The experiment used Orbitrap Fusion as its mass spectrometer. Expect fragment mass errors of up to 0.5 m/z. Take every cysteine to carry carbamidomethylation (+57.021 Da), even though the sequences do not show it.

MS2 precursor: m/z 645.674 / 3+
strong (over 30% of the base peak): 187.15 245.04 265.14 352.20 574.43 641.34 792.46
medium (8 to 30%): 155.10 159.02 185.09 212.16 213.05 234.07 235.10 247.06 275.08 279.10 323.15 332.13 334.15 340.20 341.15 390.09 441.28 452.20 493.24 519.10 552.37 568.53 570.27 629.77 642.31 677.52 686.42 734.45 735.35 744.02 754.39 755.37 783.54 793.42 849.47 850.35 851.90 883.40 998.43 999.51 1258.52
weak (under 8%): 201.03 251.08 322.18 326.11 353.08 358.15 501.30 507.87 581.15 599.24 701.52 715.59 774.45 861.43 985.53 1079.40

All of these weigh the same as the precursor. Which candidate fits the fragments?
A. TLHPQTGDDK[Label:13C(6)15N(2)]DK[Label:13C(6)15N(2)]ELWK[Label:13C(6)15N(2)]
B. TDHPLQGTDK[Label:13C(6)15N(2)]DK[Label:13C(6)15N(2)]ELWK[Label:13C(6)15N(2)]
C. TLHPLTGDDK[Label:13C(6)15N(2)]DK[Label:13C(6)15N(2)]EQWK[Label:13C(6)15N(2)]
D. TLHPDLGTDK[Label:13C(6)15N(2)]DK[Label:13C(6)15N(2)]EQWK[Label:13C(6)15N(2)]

TLHPDLGTDK[Label:13C(6)15N(2)]DK[Label:13C(6)15N(2)]EQWK[Label:13C(6)15N(2)] (D).

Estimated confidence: firm
Peak assignments:
155.10  y1
159.02  imm W
187.15  a2
235.10  y3++
323.15  y2-H2O
334.15  b3-H2O
341.15  y2
352.20  b3
353.08  b3 13C
452.20  y3-NH3 or y11-H2O+++
493.24  y7++
574.43  y14+++
581.15  y4-NH3
629.77  y10++
677.52  b6 or y11-H2O++
686.42  y11++
734.45  y5 or b7
744.02  y12++
783.54  y13-H2O++
792.46  y13++
849.47  y6
861.43  y14++
985.53  y7
1258.52  y10